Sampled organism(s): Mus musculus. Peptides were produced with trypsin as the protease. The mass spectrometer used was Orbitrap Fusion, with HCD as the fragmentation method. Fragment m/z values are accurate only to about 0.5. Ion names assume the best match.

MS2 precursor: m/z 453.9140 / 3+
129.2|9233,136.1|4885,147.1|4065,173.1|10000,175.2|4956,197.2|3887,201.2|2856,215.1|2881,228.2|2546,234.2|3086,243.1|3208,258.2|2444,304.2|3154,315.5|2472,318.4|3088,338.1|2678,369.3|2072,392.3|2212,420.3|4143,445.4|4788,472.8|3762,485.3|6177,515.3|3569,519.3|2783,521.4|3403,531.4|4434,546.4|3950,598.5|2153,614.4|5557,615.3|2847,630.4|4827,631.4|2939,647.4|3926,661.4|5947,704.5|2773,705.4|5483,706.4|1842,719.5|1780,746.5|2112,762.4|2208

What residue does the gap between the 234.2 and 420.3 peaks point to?
Gap: 186.1 | Match: tryptophan (W) | Residue mass: 186.1

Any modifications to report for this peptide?
None.

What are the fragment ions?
{"y1+ +K": 147.1, "y2+ +S": 234.2, "y3+ +W": 420.3, "y4+ +V": 519.3, "y5+ +Q": 647.4, "y6+ +V": 746.5, "b2+ +KE": 258.2, "b4+ +EQ": 515.3, "b5+ +V": 614.4, "y1-H2O+": 129.2, "b3-H2O+": 369.3, "b10-H2O++": 598.5, "b5+ 13C": 615.3}

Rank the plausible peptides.
KEEQVVQVWSK 99%

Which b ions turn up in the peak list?
b2, b4 and b5.

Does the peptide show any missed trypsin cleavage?
1 altogether: after K1.

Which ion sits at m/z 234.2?
Peak at m/z 234.2, assigned y2+: the last 2 residues (SK), charge 1+.